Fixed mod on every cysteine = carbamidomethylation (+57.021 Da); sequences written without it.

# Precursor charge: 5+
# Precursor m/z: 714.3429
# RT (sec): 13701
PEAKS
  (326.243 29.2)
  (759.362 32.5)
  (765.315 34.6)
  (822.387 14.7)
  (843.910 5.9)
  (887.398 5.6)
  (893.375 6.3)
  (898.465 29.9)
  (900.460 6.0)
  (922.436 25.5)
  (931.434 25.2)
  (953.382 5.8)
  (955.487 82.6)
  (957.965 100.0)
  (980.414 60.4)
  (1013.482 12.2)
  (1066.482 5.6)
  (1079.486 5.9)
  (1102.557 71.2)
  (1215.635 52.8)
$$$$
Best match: AAFEHAQAHQQLANWSAMLGLAAAVSQDDTMQR
Confidence in the match: 0.60
Neutral mass: 3566.678 Da
Assigned peaks:
mz,ion
765.315,y6
893.375,y7
980.414,y8
759.362,b14^2+
931.434,b17^2+
887.398,b16-NH3^2+
922.436,b17-H2O^2+

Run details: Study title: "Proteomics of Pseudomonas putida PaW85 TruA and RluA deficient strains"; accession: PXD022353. The sample originates from Pseudomonas putida KT2440. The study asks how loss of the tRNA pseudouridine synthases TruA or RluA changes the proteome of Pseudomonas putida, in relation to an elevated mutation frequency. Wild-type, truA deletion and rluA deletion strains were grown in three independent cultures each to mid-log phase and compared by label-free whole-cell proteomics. Recorded for this sample: strain: PaW85 (KT2440 isogenic); material: whole cells; genotype: wild type; medium: M9 glucose + casamino acids; time: mid-log phase. Enzymatic digestion was performed using trypsin. The experiment used LTQ Orbitrap XL as its mass spectrometer.